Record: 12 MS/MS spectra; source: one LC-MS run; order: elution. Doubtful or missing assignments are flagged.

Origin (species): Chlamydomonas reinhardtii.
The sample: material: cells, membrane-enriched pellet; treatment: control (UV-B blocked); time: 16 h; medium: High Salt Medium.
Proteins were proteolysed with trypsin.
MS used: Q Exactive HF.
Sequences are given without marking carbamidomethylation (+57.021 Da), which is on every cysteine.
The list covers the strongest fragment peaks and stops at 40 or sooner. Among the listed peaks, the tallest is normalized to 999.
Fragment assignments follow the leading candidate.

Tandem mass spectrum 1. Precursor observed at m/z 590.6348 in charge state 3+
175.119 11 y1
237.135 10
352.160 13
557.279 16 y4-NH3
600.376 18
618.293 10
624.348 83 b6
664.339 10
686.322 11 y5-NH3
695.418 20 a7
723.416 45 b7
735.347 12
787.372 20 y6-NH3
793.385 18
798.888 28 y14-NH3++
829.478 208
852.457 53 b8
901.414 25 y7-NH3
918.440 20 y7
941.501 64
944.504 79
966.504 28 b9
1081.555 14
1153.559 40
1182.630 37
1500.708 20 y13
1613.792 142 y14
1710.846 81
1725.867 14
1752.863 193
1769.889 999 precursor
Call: RLD(-h2o)SIGVENTEENRR
Confidence: likely
Next best: RLDS(-h2o)IGVENTEENRR [unlikely]
From protein: Fructose-bisphosphate aldolase 1, chloroplastic (ALDCHL, Q42690)

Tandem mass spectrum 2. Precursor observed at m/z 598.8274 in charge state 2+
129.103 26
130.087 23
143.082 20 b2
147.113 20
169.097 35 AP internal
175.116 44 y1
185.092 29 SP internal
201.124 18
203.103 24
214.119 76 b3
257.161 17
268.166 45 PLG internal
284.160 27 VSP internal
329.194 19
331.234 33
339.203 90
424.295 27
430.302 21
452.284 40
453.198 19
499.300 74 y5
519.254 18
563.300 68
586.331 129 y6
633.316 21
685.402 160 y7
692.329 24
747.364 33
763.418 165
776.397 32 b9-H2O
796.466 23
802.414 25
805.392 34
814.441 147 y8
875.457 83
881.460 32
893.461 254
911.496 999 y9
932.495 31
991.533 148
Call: AAAAPEVSPLGGR isolated at M+1
Confidence: confident
Elemental formula: C51H86N16O17
Monoisotopic mass: 1194.6357 Da
From protein: Enhancer of mRNA-decapping protein 4 C-terminal domain-containing protein (CHLRE_12g553100v5, A0A2K3D603)

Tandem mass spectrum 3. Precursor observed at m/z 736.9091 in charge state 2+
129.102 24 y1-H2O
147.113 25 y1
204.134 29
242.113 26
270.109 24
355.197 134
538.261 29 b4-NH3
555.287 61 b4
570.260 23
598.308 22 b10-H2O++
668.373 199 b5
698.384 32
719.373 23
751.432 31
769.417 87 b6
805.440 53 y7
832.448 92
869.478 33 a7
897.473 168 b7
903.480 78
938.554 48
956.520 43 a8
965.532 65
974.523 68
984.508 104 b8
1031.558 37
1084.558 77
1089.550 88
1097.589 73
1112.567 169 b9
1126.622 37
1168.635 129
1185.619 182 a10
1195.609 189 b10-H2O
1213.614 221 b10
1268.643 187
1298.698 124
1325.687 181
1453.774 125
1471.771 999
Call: (fo)-RQELITQSQTLK
Confidence: likely

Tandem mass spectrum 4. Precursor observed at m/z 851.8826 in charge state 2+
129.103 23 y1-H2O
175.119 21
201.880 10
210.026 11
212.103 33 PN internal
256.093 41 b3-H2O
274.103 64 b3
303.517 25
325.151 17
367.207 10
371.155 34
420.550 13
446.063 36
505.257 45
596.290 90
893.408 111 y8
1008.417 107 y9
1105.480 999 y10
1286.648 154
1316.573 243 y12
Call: DGTLPNPDSTD(-h2o)NAEFK
Confidence: unlikely
Next best: DGTLPNPDS(-h2o)TDNAEFK [unlikely]

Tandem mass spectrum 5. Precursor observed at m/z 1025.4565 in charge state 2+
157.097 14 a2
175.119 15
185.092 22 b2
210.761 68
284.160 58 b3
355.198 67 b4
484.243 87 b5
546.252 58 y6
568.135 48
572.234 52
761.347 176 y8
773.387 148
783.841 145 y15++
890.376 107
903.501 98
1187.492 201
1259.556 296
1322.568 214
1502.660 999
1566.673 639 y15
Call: SPVAEPFAM(ox)DVESQSSD(-h2o)GAK
Confidence: unlikely
Next best: SPVAEPFAM(ox)DVESQSS(-h2o)DGAK [unlikely]; SPVAEPFAM(ox)DVESQS(-h2o)SDGAK [unlikely]

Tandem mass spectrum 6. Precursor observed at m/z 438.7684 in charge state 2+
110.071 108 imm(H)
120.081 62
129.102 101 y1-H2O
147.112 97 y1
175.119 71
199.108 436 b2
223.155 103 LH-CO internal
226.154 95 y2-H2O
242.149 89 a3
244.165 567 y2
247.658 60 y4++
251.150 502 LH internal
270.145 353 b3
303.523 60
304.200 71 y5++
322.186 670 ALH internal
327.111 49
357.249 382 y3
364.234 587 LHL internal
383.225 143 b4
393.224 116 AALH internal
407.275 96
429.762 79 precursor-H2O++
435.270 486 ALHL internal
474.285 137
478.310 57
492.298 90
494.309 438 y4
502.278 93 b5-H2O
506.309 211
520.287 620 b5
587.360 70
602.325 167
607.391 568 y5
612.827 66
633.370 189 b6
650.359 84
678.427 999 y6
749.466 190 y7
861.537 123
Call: (fo)-VAALHLPK
Confidence: probable
Elemental formula: C41H69N11O10
Monoisotopic mass: 875.5229 Da
From protein: Adenosylhomocysteinase (CHLRE_03g204250v5, A8IXE0)

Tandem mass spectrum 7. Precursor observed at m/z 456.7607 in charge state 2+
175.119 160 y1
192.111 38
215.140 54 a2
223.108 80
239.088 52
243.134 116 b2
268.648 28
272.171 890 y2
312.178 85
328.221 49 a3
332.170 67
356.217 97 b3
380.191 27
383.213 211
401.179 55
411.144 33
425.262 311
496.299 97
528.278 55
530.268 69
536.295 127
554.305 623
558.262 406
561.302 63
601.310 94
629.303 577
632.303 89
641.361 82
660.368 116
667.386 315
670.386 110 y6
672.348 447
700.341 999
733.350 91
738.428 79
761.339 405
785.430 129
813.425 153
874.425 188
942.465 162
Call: (fo)-TLLVADPR
Confidence: probable
Elemental formula: C40H69N11O13
Monoisotopic mass: 911.5076 Da
From protein: Small ribosomal subunit protein uS9c (CHLRE_13g573351v5, A8HSU7)

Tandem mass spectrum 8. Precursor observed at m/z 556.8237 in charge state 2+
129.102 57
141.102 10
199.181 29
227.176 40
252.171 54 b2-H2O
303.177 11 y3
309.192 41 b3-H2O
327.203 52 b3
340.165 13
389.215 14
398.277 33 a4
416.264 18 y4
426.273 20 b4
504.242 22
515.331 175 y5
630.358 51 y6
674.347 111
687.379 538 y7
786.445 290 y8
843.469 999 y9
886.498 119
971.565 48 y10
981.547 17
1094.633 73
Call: (fo)-IKGVGDVLAGR
Confidence: probable
Elemental formula: C48H85N15O15
Monoisotopic mass: 1111.6350 Da

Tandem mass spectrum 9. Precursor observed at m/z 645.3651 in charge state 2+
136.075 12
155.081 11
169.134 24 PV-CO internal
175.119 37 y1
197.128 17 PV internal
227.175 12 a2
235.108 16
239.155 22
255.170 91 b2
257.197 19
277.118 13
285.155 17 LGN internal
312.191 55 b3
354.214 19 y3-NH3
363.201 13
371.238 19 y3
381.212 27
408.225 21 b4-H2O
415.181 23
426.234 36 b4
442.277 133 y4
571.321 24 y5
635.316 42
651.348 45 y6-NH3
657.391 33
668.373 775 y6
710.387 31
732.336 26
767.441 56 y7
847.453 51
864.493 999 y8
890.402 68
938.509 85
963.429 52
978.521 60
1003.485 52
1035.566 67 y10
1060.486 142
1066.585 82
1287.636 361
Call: (fo)-LLGNPVPEAPVR
Confidence: probable
Elemental formula: C58H96N16O17
Monoisotopic mass: 1288.7139 Da
From protein: TPM domain-containing protein (CHLRE_03g182150v5, A8JH60)

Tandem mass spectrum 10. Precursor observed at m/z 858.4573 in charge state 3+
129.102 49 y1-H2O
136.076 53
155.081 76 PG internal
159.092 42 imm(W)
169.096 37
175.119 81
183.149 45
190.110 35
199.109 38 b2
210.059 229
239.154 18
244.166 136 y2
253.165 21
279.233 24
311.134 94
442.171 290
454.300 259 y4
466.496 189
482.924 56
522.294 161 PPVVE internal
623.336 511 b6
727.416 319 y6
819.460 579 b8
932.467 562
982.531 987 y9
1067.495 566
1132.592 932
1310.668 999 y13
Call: TPPVVEPVVVDEPGSSPSASWPLPK isolated at M+2
Confidence: probable
Elemental formula: C118H183N27O37
Monoisotopic mass: 2570.3268 Da
From protein: Isocitrate lyase (CHLRE_03g149250v5, A0A2K3DVM0)

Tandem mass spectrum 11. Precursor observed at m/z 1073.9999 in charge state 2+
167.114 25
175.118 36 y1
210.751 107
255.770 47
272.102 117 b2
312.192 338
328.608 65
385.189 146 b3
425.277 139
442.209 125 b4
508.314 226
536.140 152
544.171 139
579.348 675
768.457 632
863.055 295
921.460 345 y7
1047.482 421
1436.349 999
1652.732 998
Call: (fo)-GWLGGQGGAADLDKWYGPDR
Confidence: possible

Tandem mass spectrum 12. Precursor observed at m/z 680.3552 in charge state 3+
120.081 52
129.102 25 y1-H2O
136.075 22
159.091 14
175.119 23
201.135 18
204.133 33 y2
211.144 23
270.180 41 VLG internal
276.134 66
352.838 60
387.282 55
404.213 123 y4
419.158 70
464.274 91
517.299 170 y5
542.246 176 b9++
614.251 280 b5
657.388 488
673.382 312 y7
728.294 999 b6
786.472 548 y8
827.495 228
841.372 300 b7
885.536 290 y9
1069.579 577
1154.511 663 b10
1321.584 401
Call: (fo)-RQEGDNIQNAVLGVIAEGK
Confidence: likely